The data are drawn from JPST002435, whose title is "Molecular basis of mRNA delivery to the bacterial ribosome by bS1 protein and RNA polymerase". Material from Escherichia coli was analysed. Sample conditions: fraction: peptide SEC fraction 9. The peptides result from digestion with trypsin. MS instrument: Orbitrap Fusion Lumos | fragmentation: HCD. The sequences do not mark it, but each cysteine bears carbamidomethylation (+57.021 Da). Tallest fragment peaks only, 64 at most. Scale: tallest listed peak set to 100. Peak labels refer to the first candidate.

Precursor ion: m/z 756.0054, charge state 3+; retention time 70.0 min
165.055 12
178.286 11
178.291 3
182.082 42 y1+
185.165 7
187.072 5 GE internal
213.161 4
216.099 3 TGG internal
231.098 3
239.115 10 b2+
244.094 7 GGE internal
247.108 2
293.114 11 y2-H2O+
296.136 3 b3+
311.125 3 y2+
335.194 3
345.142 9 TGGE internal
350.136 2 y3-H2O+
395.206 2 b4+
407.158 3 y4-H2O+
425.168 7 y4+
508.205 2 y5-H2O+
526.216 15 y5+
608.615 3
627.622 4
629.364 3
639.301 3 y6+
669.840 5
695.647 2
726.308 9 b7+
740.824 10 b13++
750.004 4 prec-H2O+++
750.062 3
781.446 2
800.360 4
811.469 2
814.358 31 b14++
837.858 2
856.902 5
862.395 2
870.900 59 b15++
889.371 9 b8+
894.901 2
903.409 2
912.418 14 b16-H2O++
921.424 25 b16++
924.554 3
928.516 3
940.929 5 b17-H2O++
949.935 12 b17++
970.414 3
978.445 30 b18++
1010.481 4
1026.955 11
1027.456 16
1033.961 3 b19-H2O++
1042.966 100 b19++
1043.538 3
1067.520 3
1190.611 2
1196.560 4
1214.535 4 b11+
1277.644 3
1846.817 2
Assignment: THGVDTDYPLDHEFITGGEY
Assignment confidence: 99%
Modifications: none; Matched intensity: 76%; Species: Escherichia coli; Cleavage: one end was not made by the enzyme